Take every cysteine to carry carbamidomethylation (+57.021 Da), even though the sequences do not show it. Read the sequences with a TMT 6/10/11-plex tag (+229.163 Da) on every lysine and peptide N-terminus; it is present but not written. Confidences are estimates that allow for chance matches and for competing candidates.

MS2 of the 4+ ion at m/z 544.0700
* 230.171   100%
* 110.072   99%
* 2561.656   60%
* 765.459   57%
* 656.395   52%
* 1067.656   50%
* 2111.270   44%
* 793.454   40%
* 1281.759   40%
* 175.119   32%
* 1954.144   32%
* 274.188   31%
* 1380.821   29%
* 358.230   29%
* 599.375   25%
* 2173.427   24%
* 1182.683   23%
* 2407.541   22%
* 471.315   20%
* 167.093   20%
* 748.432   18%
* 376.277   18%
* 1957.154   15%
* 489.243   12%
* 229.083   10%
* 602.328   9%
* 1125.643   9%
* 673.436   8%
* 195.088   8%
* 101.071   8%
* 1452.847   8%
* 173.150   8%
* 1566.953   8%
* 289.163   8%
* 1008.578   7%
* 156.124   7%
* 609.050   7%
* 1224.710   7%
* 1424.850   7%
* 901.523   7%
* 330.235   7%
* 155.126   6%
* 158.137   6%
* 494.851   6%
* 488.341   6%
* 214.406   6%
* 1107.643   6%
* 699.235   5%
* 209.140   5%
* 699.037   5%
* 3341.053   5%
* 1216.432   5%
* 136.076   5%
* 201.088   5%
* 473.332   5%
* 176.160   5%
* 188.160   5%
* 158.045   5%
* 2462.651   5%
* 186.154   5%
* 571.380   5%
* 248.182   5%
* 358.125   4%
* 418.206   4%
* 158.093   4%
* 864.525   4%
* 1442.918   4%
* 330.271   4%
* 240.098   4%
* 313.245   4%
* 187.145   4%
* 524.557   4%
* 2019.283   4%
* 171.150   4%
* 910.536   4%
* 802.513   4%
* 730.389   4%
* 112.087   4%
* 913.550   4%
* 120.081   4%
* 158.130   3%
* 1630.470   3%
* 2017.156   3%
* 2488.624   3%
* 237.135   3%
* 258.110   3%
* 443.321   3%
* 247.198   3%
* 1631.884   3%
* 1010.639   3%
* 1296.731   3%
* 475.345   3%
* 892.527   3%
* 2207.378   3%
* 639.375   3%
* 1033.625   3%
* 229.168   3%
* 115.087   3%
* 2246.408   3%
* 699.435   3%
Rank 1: QLQGHVVDGHKLEVR
How sure: almost certain, 99%
Calculated mass: 2172.2533 Da
Precursor mass error: -1.1 ppm
Bond coverage: 11 of 14
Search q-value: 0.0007
Protein: Probable RNA-binding protein 19 (RBM19, Q9Y4C8)
Location: 793-807
Measured neutral mass: 2172.251 Da
Explained peaks: 175.12 = y(1) +R; 274.19 = y(2) +V; 1010.64 = y(6); 1067.66 = y(7) +G; 1182.68 = y(8) +D; 1281.76 = y(9) +V; 1380.82 = y(10) +V; 358.23 = b(1) +Q; 471.32 = b(2) +L; 599.38 = b(3) +Q; 656.40 = b(4) +G; 793.45 = b(5) +H; 892.53 = b(6) +V; 158.09 = y(1)-NH3; 639.38 = b(4)-NH3; 330.24 = a(1); 443.32 = a(2); 571.38 = a(3); 765.46 = a(5); 864.53 = a(6); 101.07 = immonium Q; 110.07 = immonium H; 112.09 = immonium R-NH3; 230.17 = whole tag

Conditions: The sample was sourced from Homo sapiens. Sample details: strain: iPSC line with NKX2-1 GFP and SFTPC tdTomato reporters; material: iPSC-derived alveolar epithelial type 2 cells; genotype: doxycycline-inducible KRAS G12D in AAVS1; extract: whole proteome; tmt mix: doxycycline vs vehicle. For digestion, trypsin was used. The instrument in this experiment was Q Exactive HF-X. Fragment m/z values are singly charged equivalents where a charge could be assigned, and as recorded otherwise.